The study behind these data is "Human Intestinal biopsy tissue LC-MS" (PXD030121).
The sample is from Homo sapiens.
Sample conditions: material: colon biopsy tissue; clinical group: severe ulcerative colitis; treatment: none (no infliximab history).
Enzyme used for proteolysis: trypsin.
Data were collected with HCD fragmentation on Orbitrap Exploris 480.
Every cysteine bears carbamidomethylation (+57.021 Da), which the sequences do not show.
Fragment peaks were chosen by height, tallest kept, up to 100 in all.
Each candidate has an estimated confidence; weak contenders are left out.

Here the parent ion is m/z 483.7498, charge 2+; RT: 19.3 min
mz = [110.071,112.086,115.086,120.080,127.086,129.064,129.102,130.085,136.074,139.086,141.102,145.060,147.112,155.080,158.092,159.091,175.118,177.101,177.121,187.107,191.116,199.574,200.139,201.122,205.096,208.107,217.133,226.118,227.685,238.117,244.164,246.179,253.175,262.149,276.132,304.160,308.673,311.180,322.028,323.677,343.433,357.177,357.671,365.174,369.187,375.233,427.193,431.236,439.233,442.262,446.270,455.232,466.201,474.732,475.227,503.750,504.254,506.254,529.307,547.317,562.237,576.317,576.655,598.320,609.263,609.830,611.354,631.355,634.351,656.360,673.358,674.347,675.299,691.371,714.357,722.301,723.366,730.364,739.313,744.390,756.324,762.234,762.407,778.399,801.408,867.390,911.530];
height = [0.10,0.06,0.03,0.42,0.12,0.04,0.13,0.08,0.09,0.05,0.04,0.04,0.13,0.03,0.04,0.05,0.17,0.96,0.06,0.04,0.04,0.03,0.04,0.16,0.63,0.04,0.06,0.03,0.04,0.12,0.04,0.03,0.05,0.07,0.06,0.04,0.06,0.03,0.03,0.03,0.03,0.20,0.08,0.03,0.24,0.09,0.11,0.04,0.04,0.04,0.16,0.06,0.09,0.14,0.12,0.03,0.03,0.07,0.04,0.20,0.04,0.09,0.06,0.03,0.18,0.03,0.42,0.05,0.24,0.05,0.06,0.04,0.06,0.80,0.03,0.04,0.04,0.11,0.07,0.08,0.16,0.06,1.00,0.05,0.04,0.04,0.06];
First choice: GFAGSTALSR, 99%
Molecular formula: C41H67N13O14 | Monoisotopic mass: 965.4930 Da | Precursor mass error: -8.3 ppm | Bonds covered: 8 of 9 | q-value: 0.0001 | Protein match: Chloride anion exchanger (SLC26A3, P40879) | Residues: 390-399 | Species: Homo sapiens | Neutral mass: 965.485 Da | Order not shown by the fragments: G1-F2
Ion assignments: 175.12 y1+; 262.15 y2+; 375.23 y3+; 446.27 y4+; 547.32 y5+; 634.35 y6+; 691.37 y7+; 762.41 y8+; 205.10 b2+; 276.13 b3+; 158.09 y1-NH3+; 529.31 y5-H2O+; 308.67 y6-H2O++; 673.36 y7-H2O+; 674.35 y7-NH3+; 744.39 y8-H2O+; 177.10 a2+; 129.06 internal AG; 145.06 internal GS; 201.12 internal LS; 112.09 imm R-NH3; 120.08 imm F